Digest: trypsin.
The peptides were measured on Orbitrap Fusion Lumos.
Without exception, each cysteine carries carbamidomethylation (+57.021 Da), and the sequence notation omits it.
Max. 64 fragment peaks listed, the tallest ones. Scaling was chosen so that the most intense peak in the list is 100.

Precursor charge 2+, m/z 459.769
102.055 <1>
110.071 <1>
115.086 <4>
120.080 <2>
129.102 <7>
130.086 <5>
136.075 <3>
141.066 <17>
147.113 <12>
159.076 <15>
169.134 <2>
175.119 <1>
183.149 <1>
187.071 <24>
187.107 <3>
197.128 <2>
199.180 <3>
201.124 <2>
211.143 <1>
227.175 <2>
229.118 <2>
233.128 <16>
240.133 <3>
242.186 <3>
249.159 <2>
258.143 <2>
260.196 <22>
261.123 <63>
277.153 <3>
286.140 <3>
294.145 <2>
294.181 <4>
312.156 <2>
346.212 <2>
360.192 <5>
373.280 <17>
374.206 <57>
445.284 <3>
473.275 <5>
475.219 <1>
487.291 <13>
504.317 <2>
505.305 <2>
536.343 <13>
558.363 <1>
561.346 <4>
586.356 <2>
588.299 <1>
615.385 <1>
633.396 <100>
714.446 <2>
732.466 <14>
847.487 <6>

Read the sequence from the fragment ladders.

The 2+ precursor ion, m/z 459.769, has neutral mass 917.523 Da.

Take water plus a proton (19.018) as the start and read the y series from the C-terminus:
y1 147.113: +128.095 = K
y2 260.196: +113.083 = L/I
y3 373.280: +113.084 = L/I
y4 536.343: +163.063 = Y
y5 633.396: +97.053 = P
y6 732.466: +99.070 = V
y7 847.487: +115.021 = D
Subtract the last y ion from the whole peptide (MH+): 71.04 = A

b-ion series, N-terminus onward, starting at 1.007 (a proton):
b 187.071: +186.064 = a mass that would fit W, or A + D, or E + G
b 286.140: +99.069 = V

Peptide matched to the spectrum: ADVPYILK, computed mass 917.522 Da. The masses do not tell L from I, so that choice is not read from the ladders.

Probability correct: 99%
Marked peaks:
m/z 129.10: y1-H2O
m/z 130.09: y1-NH3
m/z 136.08: Imm-Y
m/z 147.11: y1
m/z 159.08: a2
m/z 169.13: internal VP-CO
m/z 187.07: b2
m/z 197.13: internal VP
m/z 199.18: internal IL-CO
m/z 227.18: internal IL
m/z 233.13: internal PY-CO
m/z 242.19: y2-H2O
m/z 249.16: internal YI-CO
m/z 258.14: a3
m/z 260.20: y2
m/z 261.12: internal PY
m/z 277.15: internal YI
m/z 286.14: b3
m/z 312.16: internal DVP
m/z 360.19: internal VPY
m/z 373.28: y3
m/z 374.21: internal PYI
m/z 473.28: internal VPYI
m/z 475.22: internal DVPY
m/z 487.29: internal PYIL
m/z 536.34: y4
m/z 633.40: y5
m/z 732.47: y6
m/z 847.49: y7